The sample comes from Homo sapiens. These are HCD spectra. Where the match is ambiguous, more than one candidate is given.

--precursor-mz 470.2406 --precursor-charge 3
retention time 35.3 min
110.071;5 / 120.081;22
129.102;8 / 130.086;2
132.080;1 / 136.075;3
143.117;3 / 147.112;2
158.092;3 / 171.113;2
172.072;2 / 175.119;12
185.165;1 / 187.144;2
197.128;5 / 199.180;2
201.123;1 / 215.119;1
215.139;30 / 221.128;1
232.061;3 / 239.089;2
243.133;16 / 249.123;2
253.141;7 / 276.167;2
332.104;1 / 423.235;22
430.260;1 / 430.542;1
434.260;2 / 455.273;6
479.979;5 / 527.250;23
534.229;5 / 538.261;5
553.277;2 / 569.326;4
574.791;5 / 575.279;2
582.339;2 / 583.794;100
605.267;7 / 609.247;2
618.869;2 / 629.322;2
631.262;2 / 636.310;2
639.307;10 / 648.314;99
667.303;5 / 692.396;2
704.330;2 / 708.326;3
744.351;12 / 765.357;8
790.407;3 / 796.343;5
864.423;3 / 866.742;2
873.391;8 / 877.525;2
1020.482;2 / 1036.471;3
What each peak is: 120.081 [Imm-F], 158.092 [y1-NH3], 175.119 [y1], 215.139 [a2], 221.128 [int. FT-CO], 243.133 [b2], 249.123 [int. FT], 276.167 [y2], 423.235 [y3], 527.250 [y8²⁺], 538.261 [y4], 574.791 [y9-H2O²⁺], 575.279 [y9-NH3²⁺], 583.794 [y9²⁺], 639.307 [y10-H2O²⁺], 648.314 [y10²⁺], 667.303 [y5], 796.343 [y6], 1036.471 [y8-NH3]
Assignment: IEITREEDFTR
Confidence: very high
Elemental formula: C60H97N17O22
Calculated monoisotopic mass: 1407.6994 Da
From protein: T-complex protein 1 subunit gamma (CCT3, P49368)
Residues: 256-266
Organism: Homo sapiens